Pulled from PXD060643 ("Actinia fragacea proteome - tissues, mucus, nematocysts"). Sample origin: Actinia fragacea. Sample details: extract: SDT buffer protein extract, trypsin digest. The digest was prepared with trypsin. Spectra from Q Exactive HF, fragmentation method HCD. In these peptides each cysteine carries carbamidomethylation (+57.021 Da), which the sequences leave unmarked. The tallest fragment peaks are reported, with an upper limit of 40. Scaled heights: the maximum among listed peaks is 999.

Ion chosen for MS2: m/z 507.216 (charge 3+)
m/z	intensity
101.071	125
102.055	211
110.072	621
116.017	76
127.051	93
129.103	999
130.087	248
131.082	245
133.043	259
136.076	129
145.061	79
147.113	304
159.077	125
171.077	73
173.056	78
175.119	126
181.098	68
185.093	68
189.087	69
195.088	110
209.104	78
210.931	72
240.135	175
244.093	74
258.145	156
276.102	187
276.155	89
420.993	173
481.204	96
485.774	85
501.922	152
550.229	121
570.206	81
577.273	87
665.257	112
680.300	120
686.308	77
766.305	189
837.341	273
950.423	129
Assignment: CGSAGHLATDCNEK [99%]
Share of listed intensity explained: 70%
Cleavages seen: 8 of 13
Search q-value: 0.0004
Precursor neutral mass: 1518.626 Da
Order not fixed by the main ion series: G2-H6, C11-N12
Explained peaks: imm E 102.055 | imm H 110.072 | int. GS-H2O 127.051 | y(1)-H2O 129.103 | y(1)-NH3 130.087 | int. SA-CO 131.082 | a(1) 133.043 | int. GS 145.061 | y(1) 147.113 | int. SA 159.077 | int. GH 195.088 | int. NE 244.093 | y(2)-H2O 258.145 | y(2) 276.155 | y(4) 550.229 | b(6) 570.206 | y(5) 665.257 | y(13)++ 680.300 | y(6) 766.305 | y(7) 837.341 | y(8) 950.423